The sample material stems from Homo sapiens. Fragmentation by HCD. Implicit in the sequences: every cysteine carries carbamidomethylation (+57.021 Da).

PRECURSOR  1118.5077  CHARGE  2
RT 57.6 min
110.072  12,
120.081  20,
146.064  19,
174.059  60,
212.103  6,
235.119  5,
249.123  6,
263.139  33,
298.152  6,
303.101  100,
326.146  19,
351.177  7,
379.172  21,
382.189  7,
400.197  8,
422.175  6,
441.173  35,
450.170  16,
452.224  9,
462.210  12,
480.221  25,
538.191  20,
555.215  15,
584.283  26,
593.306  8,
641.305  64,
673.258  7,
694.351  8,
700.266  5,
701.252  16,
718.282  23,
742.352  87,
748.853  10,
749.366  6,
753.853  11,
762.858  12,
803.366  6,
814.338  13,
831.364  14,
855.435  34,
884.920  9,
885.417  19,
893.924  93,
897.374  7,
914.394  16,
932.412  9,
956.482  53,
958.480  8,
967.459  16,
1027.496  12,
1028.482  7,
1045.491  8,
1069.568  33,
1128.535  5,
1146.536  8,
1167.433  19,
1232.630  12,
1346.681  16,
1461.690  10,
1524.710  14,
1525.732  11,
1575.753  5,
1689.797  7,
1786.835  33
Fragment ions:
263.139	y2 +PF
400.197	y3 +H
584.283	y5 +PS
641.305	y6 +G
742.352	y7 +T
855.435	y8 +I
956.482	y9 +T
1069.568	y10 +L
1232.630	y11 +Y
1346.681	y12 +N
1461.690	y13 +D
1575.753	y14 +N
1689.797	y16 +GG
1786.835	y17 +P
893.924	y17^2
967.459	y18^2 +F
174.059	b1 +[Acetyl]-M
303.101	b2 +E
450.170	b3 +F
1167.433	b10
382.189	y3-18
884.920	y17-18^2
885.417	y17-17^2
146.064	a1
422.175	a3
212.103	int PGG
235.119	int HP
326.146	int PGGN
379.172	int GPSH
441.173	int PGGND
555.215	int PGGNDN
110.072	imm. H
120.081	imm. F
Proposed peptide: [Acetyl]-MEFPGGNDNYLTITGPSHPF
Match confidence: high, 99%
Modifications: acetylation on the N-terminus; Monoisotopic mass: 2234.9943 Da; Intensity explained: 74%; Bonds covered: 16 of 19; From protein: TOX high mobility group box family member 4 (TOX4, O94842); Position in protein: 1-20; Protein's organism: Homo sapiens; Residues the ladder does not order: P16-S17, P19-F20